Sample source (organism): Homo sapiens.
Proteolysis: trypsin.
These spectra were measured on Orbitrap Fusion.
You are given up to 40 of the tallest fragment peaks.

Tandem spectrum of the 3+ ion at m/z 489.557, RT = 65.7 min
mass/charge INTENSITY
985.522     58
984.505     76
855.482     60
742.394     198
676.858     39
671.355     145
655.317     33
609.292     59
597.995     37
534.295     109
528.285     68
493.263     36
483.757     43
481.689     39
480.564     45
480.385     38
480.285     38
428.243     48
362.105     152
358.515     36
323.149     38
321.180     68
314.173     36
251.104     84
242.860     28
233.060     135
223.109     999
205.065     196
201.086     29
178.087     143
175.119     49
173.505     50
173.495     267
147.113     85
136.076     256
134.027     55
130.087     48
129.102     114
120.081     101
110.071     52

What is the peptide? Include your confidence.
1. SYC(+58.01)AEIAHNVSSK - 0.99

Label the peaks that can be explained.
- 147.113: y1
- 321.180: y3
- 534.295: y5
- 671.355: y6
- 742.394: y7
- 855.482: y8
- 428.243: y8++
- 528.285: y10++
- 251.104: b2
- 129.102: y1-H2O
- 130.087: y1-NH3
- 483.757: y9-H2O++
- 223.109: a2
- 205.065: internal-C(+58.01)A-CO
- 233.060: internal-C(+58.01)A
- 314.173: internal-AEI
- 323.149: internal-AHN
- 362.105: internal-C(+58.01)AE
- 110.071: imm(H)
- 136.076: imm(Y)

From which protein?
Large ribosomal subunit protein eL32 (RPL32, P62910), residues 94 to 106.

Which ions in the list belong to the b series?
b2.